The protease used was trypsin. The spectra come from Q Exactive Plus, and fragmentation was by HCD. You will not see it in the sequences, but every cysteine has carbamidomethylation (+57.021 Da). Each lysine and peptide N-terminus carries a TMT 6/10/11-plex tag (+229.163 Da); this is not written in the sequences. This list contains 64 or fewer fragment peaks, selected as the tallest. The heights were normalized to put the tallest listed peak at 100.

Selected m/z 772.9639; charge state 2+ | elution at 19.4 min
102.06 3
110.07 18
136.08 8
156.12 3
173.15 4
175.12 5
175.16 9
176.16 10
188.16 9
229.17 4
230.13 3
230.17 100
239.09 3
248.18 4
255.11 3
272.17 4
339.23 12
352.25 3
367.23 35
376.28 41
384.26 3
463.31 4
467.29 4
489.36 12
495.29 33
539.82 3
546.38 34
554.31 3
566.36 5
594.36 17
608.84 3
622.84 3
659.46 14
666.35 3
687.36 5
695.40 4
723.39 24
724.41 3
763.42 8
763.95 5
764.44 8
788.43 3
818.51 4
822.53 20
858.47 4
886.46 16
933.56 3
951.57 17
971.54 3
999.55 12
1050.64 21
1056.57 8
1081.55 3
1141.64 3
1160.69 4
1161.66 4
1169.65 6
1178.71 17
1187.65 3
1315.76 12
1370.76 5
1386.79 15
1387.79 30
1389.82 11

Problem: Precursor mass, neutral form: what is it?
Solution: Neutral mass: 1543.913 Da; formula: (m/z − 1.00728) × 2.

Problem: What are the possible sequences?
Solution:
1. HQVEYLGLK 99%

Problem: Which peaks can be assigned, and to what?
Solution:
102.06 immonium E
110.07 immonium H
136.08 immonium Y
230.17 cleaved tag
339.23 a1
367.23 b1
376.28 y1
467.29 a2
489.36 y2
495.29 b2
546.38 y3
566.36 a3
594.36 b3
659.46 y4
695.40 a4
723.39 b4
763.95 precursor-H2O++
822.53 y5
886.46 b5
933.56 y6-H2O
951.57 y6
999.55 b6
1050.64 y7
1056.57 b7
1160.69 y8-H2O
1161.66 y8-NH3
1169.65 b8
1178.71 y8

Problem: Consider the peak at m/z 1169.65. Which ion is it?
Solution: m/z 1169.65, ion b8, the first 8 residues (HQVEYLGL), charge 1+.

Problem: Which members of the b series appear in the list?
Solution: b1, b2, b3, b4, b5, b6, b7 and b8.

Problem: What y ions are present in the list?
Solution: y1, y2, y3, y4, y5, y6, y7 and y8.

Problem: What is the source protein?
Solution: Myosin IE (MYO1E, A0A8V0ZSX1), residues 672 to 680; number of other genes with the same peptide: 2.